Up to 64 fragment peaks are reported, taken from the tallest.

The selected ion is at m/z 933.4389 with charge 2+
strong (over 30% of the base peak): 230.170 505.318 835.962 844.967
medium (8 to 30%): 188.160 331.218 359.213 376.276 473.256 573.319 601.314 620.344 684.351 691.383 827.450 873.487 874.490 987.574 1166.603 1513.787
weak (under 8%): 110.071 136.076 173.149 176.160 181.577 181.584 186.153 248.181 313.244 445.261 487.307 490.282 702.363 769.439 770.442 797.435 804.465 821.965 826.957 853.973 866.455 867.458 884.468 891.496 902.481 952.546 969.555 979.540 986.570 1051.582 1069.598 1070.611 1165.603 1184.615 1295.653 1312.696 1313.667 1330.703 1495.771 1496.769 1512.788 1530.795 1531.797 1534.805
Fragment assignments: 376.276 y1, 505.318 y2, 620.344 y3, 691.383 y4, 804.465 y5, 359.213 b1, 473.256 b2, 601.314 b3, 487.307 y2-H2O, 873.487 y6-H3PO4, 986.570 y7-H3PO4, 1295.653 y9-H3PO4, 684.351 b4-H3PO4, 797.435 b5-H3PO4, 331.218 a1, 445.261 a2, 573.319 a3, 230.170 cleaved tag, 874.490 y6-H3PO4 iso1
Top candidate: [+229.1629]-ENQT[+79.9663]IS[+79.9663]LADEK[+229.1629]
Match confidence: 0.99
Formula: C67[13C]8H128N16[15N]2O32P2
Calculated mass: 1864.8626 Da
Mass error: +0.3 ppm
Explained intensity: 51%
Cleavages seen: 8 of 10
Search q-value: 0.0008
Protein: Inner membrane complex protein 1g, putative (PF3D7_0525800, Q8I3K7)
Species: Plasmodium falciparum
Order taken from the database: T4-S6

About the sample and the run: The biological material was derived from Plasmodium falciparum 3D7. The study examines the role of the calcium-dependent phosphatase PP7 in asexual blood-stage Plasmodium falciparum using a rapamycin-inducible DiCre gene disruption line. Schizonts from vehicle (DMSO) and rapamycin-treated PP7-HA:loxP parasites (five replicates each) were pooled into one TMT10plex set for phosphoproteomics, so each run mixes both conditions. Sample details: strain: 3D7 DiCre PP7-HA:loxP; material: schizonts (saponin-lysed parasite pellet); medium: RPMI 1640 with Albumax II in human erythrocytes; extract: SMOAC phosphopeptide enrichment, basic reversed-phase fractionation; tmt channels: vehicle (DMSO) vs rapamycin-induced PP7 disruption, 5 each; fraction: fraction 4. Enzymatic digestion was performed using trypsin. Precursors were fragmented using HCD; instrument: Orbitrap Eclipse.